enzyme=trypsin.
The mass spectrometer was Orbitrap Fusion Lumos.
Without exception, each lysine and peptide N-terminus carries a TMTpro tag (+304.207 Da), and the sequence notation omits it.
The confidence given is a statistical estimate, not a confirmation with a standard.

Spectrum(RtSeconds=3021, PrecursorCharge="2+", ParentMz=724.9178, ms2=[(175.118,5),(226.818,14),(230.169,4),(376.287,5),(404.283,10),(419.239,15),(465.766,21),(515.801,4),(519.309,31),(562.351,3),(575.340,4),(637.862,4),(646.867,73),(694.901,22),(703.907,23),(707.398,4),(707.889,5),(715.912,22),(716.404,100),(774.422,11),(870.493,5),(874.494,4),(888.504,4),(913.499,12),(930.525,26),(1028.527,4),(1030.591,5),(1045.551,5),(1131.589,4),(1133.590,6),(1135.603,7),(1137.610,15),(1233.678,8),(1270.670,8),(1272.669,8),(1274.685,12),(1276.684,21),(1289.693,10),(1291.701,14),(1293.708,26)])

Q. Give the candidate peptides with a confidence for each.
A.
1. VDLQNRPFR - 99%

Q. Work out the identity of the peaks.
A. y1 (175.118), a1 (376.287), b1 (404.283), y3 (419.239), y7^2 (465.766), b6^2 (515.801), b2 (519.309), y4 (575.340), b8^2 (637.862), parent-H2O^2 (715.912), parent-NH3^2 (716.404), b5 (874.494), y7-NH3 (913.499), y7 (930.525), y8-NH3 (1028.527), b6 (1030.591), y8 (1045.551)

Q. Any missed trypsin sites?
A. Zero missed sites.

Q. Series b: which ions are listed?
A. b1, b2, b5, b6 and b8.